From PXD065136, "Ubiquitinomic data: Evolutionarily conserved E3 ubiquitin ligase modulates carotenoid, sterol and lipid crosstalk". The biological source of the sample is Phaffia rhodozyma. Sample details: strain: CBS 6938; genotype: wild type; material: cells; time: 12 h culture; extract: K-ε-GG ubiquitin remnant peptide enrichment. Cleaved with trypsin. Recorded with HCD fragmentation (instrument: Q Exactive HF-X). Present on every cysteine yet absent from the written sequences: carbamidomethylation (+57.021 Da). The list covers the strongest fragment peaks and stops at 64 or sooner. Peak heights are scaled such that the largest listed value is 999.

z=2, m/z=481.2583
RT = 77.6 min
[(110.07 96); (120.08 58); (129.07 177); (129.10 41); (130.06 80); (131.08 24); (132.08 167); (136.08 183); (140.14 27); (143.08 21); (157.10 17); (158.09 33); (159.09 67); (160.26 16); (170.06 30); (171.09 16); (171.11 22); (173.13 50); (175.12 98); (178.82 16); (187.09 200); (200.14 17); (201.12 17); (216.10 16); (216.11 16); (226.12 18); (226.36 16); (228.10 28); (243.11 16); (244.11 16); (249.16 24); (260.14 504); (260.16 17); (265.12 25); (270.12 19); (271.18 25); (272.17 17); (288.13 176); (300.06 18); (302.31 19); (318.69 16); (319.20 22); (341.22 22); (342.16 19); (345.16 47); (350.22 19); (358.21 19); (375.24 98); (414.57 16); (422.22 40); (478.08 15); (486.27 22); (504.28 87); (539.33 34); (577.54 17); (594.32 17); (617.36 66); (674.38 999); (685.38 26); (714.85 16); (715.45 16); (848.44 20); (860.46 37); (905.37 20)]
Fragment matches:
  158.09 y1-NH3+
  159.09 immonium W
  171.11 internal-GL
  173.13 internal-SL-CO
  175.12 y1+
  201.12 internal-SL
  216.11 internal-WG-CO
  244.11 internal-WG
  260.14 a2+
  270.12 b2-H2O+
  271.18 y2-NH3+
  288.13 b2+
  345.16 b3+
  358.21 y3-NH3+
  375.24 y3+
  422.22 y7-NH3++
  486.27 y4-H2O+
  504.28 y4+
  617.36 y5+
  674.38 y6+
  860.46 y7+
Rank 1: TWGLESLR (firm, 99%)
PTMs: none | Calculated mass: 960.5029 Da | Bond coverage: 6 of 7 | Protein match: precorrin-2 dehydrogenase (A0A0F7SP36) | Protein positions: 95-102 | Observed mass: 960.502 Da